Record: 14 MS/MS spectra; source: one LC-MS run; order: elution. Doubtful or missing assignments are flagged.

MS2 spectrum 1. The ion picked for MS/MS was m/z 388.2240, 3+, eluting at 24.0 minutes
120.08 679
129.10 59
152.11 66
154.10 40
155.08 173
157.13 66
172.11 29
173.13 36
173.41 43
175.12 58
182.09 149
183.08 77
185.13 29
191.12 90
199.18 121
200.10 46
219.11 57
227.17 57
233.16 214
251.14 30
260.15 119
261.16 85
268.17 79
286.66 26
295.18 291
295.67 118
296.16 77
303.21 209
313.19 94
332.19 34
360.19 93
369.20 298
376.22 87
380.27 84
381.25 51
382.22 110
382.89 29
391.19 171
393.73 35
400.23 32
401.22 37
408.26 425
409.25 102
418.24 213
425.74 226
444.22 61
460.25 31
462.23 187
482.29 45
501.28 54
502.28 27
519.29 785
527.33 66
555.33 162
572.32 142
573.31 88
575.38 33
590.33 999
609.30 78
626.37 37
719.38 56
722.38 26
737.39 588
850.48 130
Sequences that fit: {"QAILFATDRK": "99%"}
Precursor error: -0.4 ppm | Intensity explained: 82% | Measured neutral mass: 1161.650 Da
Peak assignments:
120.08 679 (Imm-F)
129.10 59 (y1-H2O)
152.11 66 (y2++)
154.10 40 (?)
155.08 173 (?)
157.13 66 (internal AI-CO)
172.11 29 (a2)
173.13 36 (?)
173.41 43 (?)
175.12 58 (?)
182.09 149 (b2-H2O)
183.08 77 (b2-NH3)
185.13 29 (internal AI)
191.12 90 (internal FA-CO)
199.18 121 (internal IL-CO)
200.10 46 (b2)
219.11 57 (internal FA)
227.17 57 (internal IL)
233.16 214 (internal LF-CO)
251.14 30 (y4-H2O++)
260.15 119 (y4++)
261.16 85 (internal LF)
268.17 79 (?)
286.66 26 (y5-H2O++)
295.18 291 (b3-H2O)
295.67 118 (y5++)
296.16 77 (b3-NH3)
303.21 209 (y2)
313.19 94 (b3)
332.19 34 (internal LFA)
360.19 93 (y6-H2O++)
369.20 298 (y6++)
376.22 87 (?)
380.27 84 (?)
381.25 51 (?)
382.22 110 (prec-H2O+++)
382.89 29 (?)
391.19 171 (?)
393.73 35 (?)
400.23 32 (y3-H2O)
401.22 37 (?)
408.26 425 (b4-H2O)
409.25 102 (?)
418.24 213 (y3)
425.74 226 (y7++)
444.22 61 (internal ATDR)
460.25 31 (?)
462.23 187 (?)
482.29 45 (y8++)
501.28 54 (y4-H2O)
502.28 27 (?)
519.29 785 (y4)
527.33 66 (?)
555.33 162 (b5-H2O)
572.32 142 (y5-H2O)
573.31 88 (?)
575.38 33 (?)
590.33 999 (y5)
609.30 78 (?)
626.37 37 (b6-H2O)
719.38 56 (y6-H2O)
722.38 26 (?)
737.39 588 (y6)
850.48 130 (y7)

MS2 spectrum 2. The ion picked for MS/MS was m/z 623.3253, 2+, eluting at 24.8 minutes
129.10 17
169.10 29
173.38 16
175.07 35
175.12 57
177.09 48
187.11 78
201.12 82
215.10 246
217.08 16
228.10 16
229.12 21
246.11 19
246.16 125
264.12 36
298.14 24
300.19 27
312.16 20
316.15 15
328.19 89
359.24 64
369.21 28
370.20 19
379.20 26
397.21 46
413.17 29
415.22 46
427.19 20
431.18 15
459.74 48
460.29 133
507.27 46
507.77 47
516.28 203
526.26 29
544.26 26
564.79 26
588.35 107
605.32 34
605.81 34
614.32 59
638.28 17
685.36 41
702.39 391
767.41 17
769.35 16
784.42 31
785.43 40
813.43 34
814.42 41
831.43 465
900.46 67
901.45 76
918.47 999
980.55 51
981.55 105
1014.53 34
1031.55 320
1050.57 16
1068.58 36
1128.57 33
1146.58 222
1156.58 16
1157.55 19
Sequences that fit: {"VSDATPSTLQAR": "90%"}
Precursor error: -0.0 ppm | Intensity explained: 14% | Measured neutral mass: 1244.636 Da
Peak assignments:
129.10 17 (?)
169.10 29 (b2-H2O)
173.38 16 (?)
175.07 35 (?)
175.12 57 (y1)
177.09 48 (?)
187.11 78 (b2)
201.12 82 (?)
215.10 246 (?)
217.08 16 (?)
228.10 16 (?)
229.12 21 (?)
246.11 19 (?)
246.16 125 (y2)
264.12 36 (?)
298.14 24 (?)
300.19 27 (?)
312.16 20 (?)
316.15 15 (?)
328.19 89 (?)
359.24 64 (?)
369.21 28 (?)
370.20 19 (?)
379.20 26 (?)
397.21 46 (?)
413.17 29 (?)
415.22 46 (?)
427.19 20 (?)
431.18 15 (?)
459.74 48 (?)
460.29 133 (?)
507.27 46 (?)
507.77 47 (?)
516.28 203 (?)
526.26 29 (?)
544.26 26 (?)
564.79 26 (y11-H2O++)
588.35 107 (y5)
605.32 34 (?)
605.81 34 (?)
614.32 59 (prec-H2O++)
638.28 17 (?)
685.36 41 (?)
702.39 391 (?)
767.41 17 (?)
769.35 16 (?)
784.42 31 (?)
785.43 40 (?)
813.43 34 (?)
814.42 41 (?)
831.43 465 (?)
900.46 67 (?)
901.45 76 (?)
918.47 999 (?)
980.55 51 (?)
981.55 105 (?)
1014.53 34 (?)
1031.55 320 (?)
1050.57 16 (?)
1068.58 36 (?)
1128.57 33 (y11-H2O)
1146.58 222 (y11)
1156.58 16 (?)
1157.55 19 (?)

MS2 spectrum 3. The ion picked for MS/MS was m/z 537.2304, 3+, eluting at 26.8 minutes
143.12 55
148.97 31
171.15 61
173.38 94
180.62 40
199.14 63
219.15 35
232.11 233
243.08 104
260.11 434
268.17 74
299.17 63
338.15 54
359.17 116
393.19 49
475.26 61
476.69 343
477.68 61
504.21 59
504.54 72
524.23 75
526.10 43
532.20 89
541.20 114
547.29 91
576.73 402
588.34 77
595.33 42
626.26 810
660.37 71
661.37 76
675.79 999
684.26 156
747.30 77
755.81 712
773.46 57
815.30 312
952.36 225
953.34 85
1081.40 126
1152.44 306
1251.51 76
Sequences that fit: {"VC[+57.0215]VVAEHMC[+57.0215]MSMR": "99%"}
Precursor error: -0.6 ppm | Intensity explained: 84% | Measured neutral mass: 1608.669 Da
Peak assignments:
143.12 55 (?)
148.97 31 (?)
171.15 61 (internal VV-CO)
173.38 94 (?)
180.62 40 (?)
199.14 63 (internal VV)
219.15 35 (?)
232.11 233 (a2)
243.08 104 (?)
260.11 434 (b2)
268.17 74 (?)
299.17 63 (?)
338.15 54 (internal AEH)
359.17 116 (b3)
393.19 49 (y3)
475.26 61 (?)
476.69 343 (y7++)
477.68 61 (?)
504.21 59 (y12+++)
504.54 72 (y12+++ isotope)
524.23 75 (y4)
526.10 43 (?)
532.20 89 (y8-H2O++)
541.20 114 (y8++)
547.29 91 (?)
576.73 402 (y9++)
588.34 77 (?)
595.33 42 (?)
626.26 810 (y10++)
660.37 71 (?)
661.37 76 (?)
675.79 999 (y11++)
684.26 156 (y5)
747.30 77 (y12-NH3++)
755.81 712 (y12++)
773.46 57 (?)
815.30 312 (y6)
952.36 225 (y7)
953.34 85 (?)
1081.40 126 (y8)
1152.44 306 (y9)
1251.51 76 (y10)

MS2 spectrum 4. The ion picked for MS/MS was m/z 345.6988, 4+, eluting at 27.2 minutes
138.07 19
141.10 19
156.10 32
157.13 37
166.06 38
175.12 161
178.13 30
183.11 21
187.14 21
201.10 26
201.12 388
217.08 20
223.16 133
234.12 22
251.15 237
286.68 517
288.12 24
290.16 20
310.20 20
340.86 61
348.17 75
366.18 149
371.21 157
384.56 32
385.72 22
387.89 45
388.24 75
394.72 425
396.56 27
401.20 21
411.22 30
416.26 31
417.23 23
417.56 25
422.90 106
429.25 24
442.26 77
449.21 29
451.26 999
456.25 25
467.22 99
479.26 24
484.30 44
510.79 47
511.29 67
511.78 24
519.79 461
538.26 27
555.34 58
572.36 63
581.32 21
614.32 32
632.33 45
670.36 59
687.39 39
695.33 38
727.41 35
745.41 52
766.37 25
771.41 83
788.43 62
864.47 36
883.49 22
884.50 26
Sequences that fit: {"IDIHLTDAIGRR": "99%"}
Precursor error: -1.4 ppm | Intensity explained: 82% | Measured neutral mass: 1378.766 Da
Peak assignments:
138.07 19 (?)
141.10 19 (?)
156.10 32 (?)
157.13 37 (?)
166.06 38 (?)
175.12 161 (y1)
178.13 30 (?)
183.11 21 (?)
187.14 21 (?)
201.10 26 (?)
201.12 388 (a2)
217.08 20 (internal TD)
223.16 133 (internal IH-CO)
234.12 22 (?)
251.15 237 (internal IH)
286.68 517 (y5++)
288.12 24 (internal TDA)
290.16 20 (?)
310.20 20 (?)
340.86 61 (?)
348.17 75 (?)
366.18 149 (internal DIH)
371.21 157 (y3-NH3)
384.56 32 (y10+++)
385.72 22 (y7-H2O++)
387.89 45 (?)
388.24 75 (y3)
394.72 425 (y7++)
396.56 27 (?)
401.20 21 (internal LTDA)
411.22 30 (?)
416.26 31 (?)
417.23 23 (?)
417.56 25 (?)
422.90 106 (y11+++)
429.25 24 (?)
442.26 77 (y8-H2O++)
449.21 29 (?)
451.26 999 (y8++)
456.25 25 (?)
467.22 99 (internal HLTD)
479.26 24 (b4)
484.30 44 (y4-NH3)
510.79 47 (y9-H2O++)
511.29 67 (y9-NH3++)
511.78 24 (?)
519.79 461 (y9++)
538.26 27 (?)
555.34 58 (y5-NH3)
572.36 63 (y5)
581.32 21 (?)
614.32 32 (?)
632.33 45 (?)
670.36 59 (y6-NH3)
687.39 39 (y6)
695.33 38 (?)
727.41 35 (?)
745.41 52 (?)
766.37 25 (?)
771.41 83 (y7-NH3)
788.43 62 (y7)
864.47 36 (?)
883.49 22 (?)
884.50 26 (y8-NH3)

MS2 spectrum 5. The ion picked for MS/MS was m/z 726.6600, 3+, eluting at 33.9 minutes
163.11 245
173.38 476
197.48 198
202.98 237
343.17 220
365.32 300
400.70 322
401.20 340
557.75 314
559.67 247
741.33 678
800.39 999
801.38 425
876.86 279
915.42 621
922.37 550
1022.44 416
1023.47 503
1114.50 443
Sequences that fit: {"M[+15.9949]PGAADEAYVEIDPDNGEIR": "60%", "other": "40%"}
Measured neutral mass: 2176.958 Da
Peak assignments:
163.11 245 (?)
173.38 476 (?)
197.48 198 (?)
202.98 237 (?)
343.17 220 (y6-H2O++)
365.32 300 (?)
400.70 322 (y7++)
401.20 340 (?)
557.75 314 (?)
559.67 247 (?)
741.33 678 (?)
800.39 999 (y7)
801.38 425 (y14-H2O++)
876.86 279 (?)
915.42 621 (y8)
922.37 550 (b9)
1022.44 416 (?)
1023.47 503 (?)
1114.50 443 (?)

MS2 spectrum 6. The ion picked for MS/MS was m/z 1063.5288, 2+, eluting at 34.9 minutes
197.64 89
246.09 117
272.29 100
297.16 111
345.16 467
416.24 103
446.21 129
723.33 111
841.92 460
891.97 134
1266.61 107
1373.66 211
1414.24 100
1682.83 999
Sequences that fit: {"MNVVPVINENDAVANEEIR": "60%", "other": "40%"}
Measured neutral mass: 2125.043 Da
Peak assignments:
197.64 89 (?)
246.09 117 (b2)
272.29 100 (?)
297.16 111 (?)
345.16 467 (b3)
416.24 103 (?)
446.21 129 (?)
723.33 111 (?)
841.92 460 (y15++)
891.97 134 (?)
1266.61 107 (?)
1373.66 211 (?)
1414.24 100 (?)
1682.83 999 (y15)

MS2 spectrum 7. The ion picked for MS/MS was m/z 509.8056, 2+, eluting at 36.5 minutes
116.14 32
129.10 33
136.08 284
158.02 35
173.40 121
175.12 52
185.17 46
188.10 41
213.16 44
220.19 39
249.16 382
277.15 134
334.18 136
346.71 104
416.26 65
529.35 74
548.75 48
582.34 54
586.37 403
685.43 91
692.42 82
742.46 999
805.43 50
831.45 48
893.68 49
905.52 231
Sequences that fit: {"LYGVGLLGAR": "99%"}
Precursor error: -0.5 ppm | Intensity explained: 78% | Measured neutral mass: 1017.597 Da
Peak assignments:
116.14 32 (?)
129.10 33 (?)
136.08 284 (Imm-Y)
158.02 35 (?)
173.40 121 (?)
175.12 52 (y1)
185.17 46 (?)
188.10 41 (?)
213.16 44 (?)
220.19 39 (?)
249.16 382 (a2)
277.15 134 (b2)
334.18 136 (b3)
346.71 104 (?)
416.26 65 (y4)
529.35 74 (y5)
548.75 48 (?)
582.34 54 (?)
586.37 403 (y6)
685.43 91 (y7)
692.42 82 (?)
742.46 999 (y8)
805.43 50 (?)
831.45 48 (?)
893.68 49 (?)
905.52 231 (y9)

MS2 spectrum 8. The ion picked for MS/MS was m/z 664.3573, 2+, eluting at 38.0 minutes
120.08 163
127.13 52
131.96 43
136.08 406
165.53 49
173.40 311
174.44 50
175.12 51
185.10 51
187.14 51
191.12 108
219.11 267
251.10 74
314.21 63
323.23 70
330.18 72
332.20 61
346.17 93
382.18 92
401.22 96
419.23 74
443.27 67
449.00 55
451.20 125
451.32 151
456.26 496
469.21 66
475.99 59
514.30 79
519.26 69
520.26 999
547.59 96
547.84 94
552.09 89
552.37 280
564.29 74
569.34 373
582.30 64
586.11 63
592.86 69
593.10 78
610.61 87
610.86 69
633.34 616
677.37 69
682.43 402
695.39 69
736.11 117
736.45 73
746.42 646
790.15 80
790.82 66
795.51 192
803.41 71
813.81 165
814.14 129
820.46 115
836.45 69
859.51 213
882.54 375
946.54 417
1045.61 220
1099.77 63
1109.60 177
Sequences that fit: {"FAYSLLLPTM[+15.9949]R": "99%"}
Precursor error: -0.4 ppm | Intensity explained: 67% | Measured neutral mass: 1326.700 Da
Peak assignments:
120.08 163 (Imm-F)
127.13 52 (?)
131.96 43 (?)
136.08 406 (Imm-Y)
165.53 49 (?)
173.40 311 (?)
174.44 50 (?)
175.12 51 (y1)
185.10 51 (?)
187.14 51 (?)
191.12 108 (a2)
219.11 267 (b2)
251.10 74 (internal YS)
314.21 63 (internal SLL)
323.23 70 (?)
330.18 72 (?)
332.20 61 (?)
346.17 93 (?)
382.18 92 (b3)
401.22 96 (?)
419.23 74 (?)
443.27 67 (?)
449.00 55 (?)
451.20 125 (b4-H2O)
451.32 151 (?)
456.26 496 (y4-CH4SO)
469.21 66 (b4)
475.99 59 (?)
514.30 79 (?)
519.26 69 (?)
520.26 999 (y4)
547.59 96 (?)
547.84 94 (?)
552.09 89 (?)
552.37 280 (?)
564.29 74 (b5-H2O)
569.34 373 (y5-CH4SO)
582.30 64 (b5)
586.11 63 (?)
592.86 69 (?)
593.10 78 (?)
610.61 87 (?)
610.86 69 (?)
633.34 616 (y5)
677.37 69 (b6-H2O)
682.43 402 (y6-CH4SO)
695.39 69 (b6)
736.11 117 (?)
736.45 73 (?)
746.42 646 (y6)
790.15 80 (?)
790.82 66 (?)
795.51 192 (y7-CH4SO)
803.41 71 (?)
813.81 165 (?)
814.14 129 (?)
820.46 115 (?)
836.45 69 (?)
859.51 213 (y7)
882.54 375 (y8-CH4SO)
946.54 417 (y8)
1045.61 220 (y9-CH4SO)
1099.77 63 (?)
1109.60 177 (y9)

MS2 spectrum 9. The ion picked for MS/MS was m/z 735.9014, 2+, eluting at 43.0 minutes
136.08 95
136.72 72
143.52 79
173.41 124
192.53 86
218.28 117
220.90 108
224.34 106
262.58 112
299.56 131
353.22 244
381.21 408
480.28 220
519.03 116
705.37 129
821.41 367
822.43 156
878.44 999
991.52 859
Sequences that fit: {"[-17.0265]-QGVLVLGPSESFVR": "90%"}
Precursor error: +0.3 ppm | Intensity explained: 63% | Measured neutral mass: 1469.788 Da
Peak assignments:
136.08 95 (?)
136.72 72 (?)
143.52 79 (?)
173.41 124 (?)
192.53 86 (?)
218.28 117 (?)
220.90 108 (?)
224.34 106 (?)
262.58 112 (?)
299.56 131 (?)
353.22 244 (?)
381.21 408 (b4)
480.28 220 (b5)
519.03 116 (?)
705.37 129 (?)
821.41 367 (y7)
822.43 156 (?)
878.44 999 (y8)
991.52 859 (y9)

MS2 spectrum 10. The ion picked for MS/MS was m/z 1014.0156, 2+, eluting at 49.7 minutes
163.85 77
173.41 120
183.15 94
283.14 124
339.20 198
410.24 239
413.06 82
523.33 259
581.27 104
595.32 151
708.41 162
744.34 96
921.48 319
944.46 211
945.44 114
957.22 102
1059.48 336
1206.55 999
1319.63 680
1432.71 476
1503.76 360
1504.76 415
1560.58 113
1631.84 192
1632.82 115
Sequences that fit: {"NAPLQALIFDSLYDQYR": "99%"}
Precursor error: +0.3 ppm | Intensity explained: 84% | Measured neutral mass: 2026.017 Da
Peak assignments:
163.85 77 (?)
173.41 120 (?)
183.15 94 (?)
283.14 124 (b3)
339.20 198 (internal PLQ)
410.24 239 (internal APLQ)
413.06 82 (?)
523.33 259 (internal PLQAL)
581.27 104 (y4)
595.32 151 (b6)
708.41 162 (b7)
744.34 96 (y5)
921.48 319 (y15++)
944.46 211 (y7)
945.44 114 (?)
957.22 102 (?)
1059.48 336 (y8)
1206.55 999 (y9)
1319.63 680 (y10)
1432.71 476 (y11)
1503.76 360 (y12)
1504.76 415 (y12 isotope)
1560.58 113 (?)
1631.84 192 (?)
1632.82 115 (?)

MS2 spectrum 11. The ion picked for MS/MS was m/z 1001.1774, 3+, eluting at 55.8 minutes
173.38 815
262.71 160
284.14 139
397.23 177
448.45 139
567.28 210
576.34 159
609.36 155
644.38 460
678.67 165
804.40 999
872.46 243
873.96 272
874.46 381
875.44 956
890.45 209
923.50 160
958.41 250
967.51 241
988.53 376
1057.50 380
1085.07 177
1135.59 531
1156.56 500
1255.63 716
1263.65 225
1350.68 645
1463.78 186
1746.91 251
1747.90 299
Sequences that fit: {"MSDVDPELAVVVPWISGAFLAC[+57.0215]PTSALR": "90%"}
Precursor error: +0.5 ppm | Intensity explained: 76% | Measured neutral mass: 3000.510 Da
Peak assignments:
173.38 815 (?)
262.71 160 (?)
284.14 139 (internal PW)
397.23 177 (internal PWI)
448.45 139 (?)
567.28 210 (?)
576.34 159 (?)
609.36 155 (internal PELAVV)
644.38 460 (y6)
678.67 165 (?)
804.40 999 (y7)
872.46 243 (?)
873.96 272 (y16++)
874.46 381 (y16++ isotope)
875.44 956 (y8)
890.45 209 (?)
923.50 160 (y17++)
958.41 250 (b9)
967.51 241 (?)
988.53 376 (y9)
1057.50 380 (b10)
1085.07 177 (?)
1135.59 531 (y10)
1156.56 500 (b11)
1255.63 716 (b12)
1263.65 225 (y12)
1350.68 645 (y13)
1463.78 186 (y14)
1746.91 251 (y16)
1747.90 299 (y16 isotope)

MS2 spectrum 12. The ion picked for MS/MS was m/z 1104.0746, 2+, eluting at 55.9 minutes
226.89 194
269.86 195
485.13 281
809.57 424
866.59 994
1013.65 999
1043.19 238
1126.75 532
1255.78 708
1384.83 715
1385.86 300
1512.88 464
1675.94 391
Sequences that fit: {"VDMDAYQEEIFGPVLLVLR": "90%"}
Precursor error: +0.1 ppm | Intensity explained: 81% | Measured neutral mass: 2206.135 Da
Peak assignments:
226.89 194 (?)
269.86 195 (?)
485.13 281 (?)
809.57 424 (y7)
866.59 994 (y8)
1013.65 999 (y9)
1043.19 238 (?)
1126.75 532 (y10)
1255.78 708 (y11)
1384.83 715 (y12)
1385.86 300 (?)
1512.88 464 (y13)
1675.94 391 (y14)

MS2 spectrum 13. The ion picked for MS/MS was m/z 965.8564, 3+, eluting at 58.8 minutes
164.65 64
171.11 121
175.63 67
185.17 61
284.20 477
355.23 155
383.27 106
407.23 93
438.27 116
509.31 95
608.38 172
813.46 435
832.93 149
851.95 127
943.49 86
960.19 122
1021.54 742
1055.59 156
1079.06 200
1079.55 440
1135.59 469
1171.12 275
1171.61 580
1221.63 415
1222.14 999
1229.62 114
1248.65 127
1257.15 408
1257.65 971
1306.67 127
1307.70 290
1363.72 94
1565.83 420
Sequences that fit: {"VALVATAIDPELHPANEVLEPVASAVGGR": "90%"}
Precursor error: -1.0 ppm | Intensity explained: 88% | Measured neutral mass: 2894.547 Da
Peak assignments:
164.65 64 (?)
171.11 121 (b2)
175.63 67 (?)
185.17 61 (?)
284.20 477 (b3)
355.23 155 (internal ALVA)
383.27 106 (b4)
407.23 93 (y9++)
438.27 116 (?)
509.31 95 (?)
608.38 172 (b7-H2O)
813.46 435 (y9)
832.93 149 (?)
851.95 127 (y17++)
943.49 86 (?)
960.19 122 (prec-NH3+++)
1021.54 742 (y20++)
1055.59 156 (y11)
1079.06 200 (y21++)
1079.55 440 (y21++ isotope)
1135.59 469 (y22++)
1171.12 275 (y23++)
1171.61 580 (y23++ isotope)
1221.63 415 (y24++)
1222.14 999 (y24++ isotope)
1229.62 114 (?)
1248.65 127 (y25-NH3++)
1257.15 408 (y25++)
1257.65 971 (y25++ isotope)
1306.67 127 (y26++)
1307.70 290 (?)
1363.72 94 (?)
1565.83 420 (y16)

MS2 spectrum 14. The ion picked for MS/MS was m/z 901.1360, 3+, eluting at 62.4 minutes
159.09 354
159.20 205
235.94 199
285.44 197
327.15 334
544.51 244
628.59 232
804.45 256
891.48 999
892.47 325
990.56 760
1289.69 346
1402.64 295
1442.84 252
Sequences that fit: {"ASWPDEQVALTTIGELVSTISDLGAK": "60%", "other": "40%"}
Measured neutral mass: 2700.386 Da
Peak assignments:
159.09 354 (Imm-W)
159.20 205 (?)
235.94 199 (?)
285.44 197 (?)
327.15 334 (b3-H2O)
544.51 244 (?)
628.59 232 (?)
804.45 256 (y8)
891.48 999 (y9)
892.47 325 (?)
990.56 760 (y10)
1289.69 346 (y13)
1402.64 295 (?)
1442.84 252 (?)

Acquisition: Material from Ferrimicrobium acidiphilum DSM 19497 was analysed. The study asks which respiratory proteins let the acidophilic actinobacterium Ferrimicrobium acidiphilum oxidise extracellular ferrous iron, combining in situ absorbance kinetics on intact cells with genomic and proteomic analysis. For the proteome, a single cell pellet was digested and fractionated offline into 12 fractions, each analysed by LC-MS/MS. Sample details: strain: DSM 19497; material: cells. Cleaved with trypsin. The peptide ions were fragmented by HCD; the mass spectrometer was Orbitrap Fusion.